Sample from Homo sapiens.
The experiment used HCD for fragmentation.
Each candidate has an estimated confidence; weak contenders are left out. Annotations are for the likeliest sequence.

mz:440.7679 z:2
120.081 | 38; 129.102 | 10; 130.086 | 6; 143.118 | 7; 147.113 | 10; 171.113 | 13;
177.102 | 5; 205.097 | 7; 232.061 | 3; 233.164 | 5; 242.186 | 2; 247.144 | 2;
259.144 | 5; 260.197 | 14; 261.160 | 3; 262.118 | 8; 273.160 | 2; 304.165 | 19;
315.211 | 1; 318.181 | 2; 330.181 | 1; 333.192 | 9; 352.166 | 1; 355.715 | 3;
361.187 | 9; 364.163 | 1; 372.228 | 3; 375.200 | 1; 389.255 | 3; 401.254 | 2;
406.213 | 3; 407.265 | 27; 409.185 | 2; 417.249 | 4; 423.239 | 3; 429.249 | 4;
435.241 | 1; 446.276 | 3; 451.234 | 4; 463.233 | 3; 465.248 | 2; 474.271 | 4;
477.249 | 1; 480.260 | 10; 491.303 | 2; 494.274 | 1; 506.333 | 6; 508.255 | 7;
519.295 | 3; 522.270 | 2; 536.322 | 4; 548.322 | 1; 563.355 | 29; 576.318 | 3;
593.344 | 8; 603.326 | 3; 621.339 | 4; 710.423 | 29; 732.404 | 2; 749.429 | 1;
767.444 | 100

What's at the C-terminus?
K, that is, lysine.

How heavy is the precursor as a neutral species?
It comes to 879.521 Da, via (m/z − 1.00728) × 2.

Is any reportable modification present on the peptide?
Negative.

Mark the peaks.
y1: 147.113
y2: 260.197
y3: 407.265
y4: 506.333
y5: 563.355
y6: 710.423
y6²⁺: 355.715
y7: 767.444
b2: 171.113
b3: 318.181
b4: 375.200
b5: 474.271
b6: 621.339
y1-H2O: 129.102
y1-NH3: 130.086
y2-H2O: 242.186
y3-H2O: 389.255
b6-H2O: 603.326
a2: 143.118
a5: 446.276
a6: 593.344
internal GF-CO: 177.102
internal GF: 205.097
internal FL-CO: 233.164
internal VF: 247.144
internal FL: 261.160
internal GFG: 262.118
internal FGV: 304.165
internal GFGV: 361.187
internal GVFL: 417.249
internal FGVF: 451.234
imm. F: 120.081

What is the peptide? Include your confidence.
{"IGFGVFLK": "99%"}

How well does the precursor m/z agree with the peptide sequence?
Compared with the calculated m/z (440.7682), the error amounts to -0.7 ppm.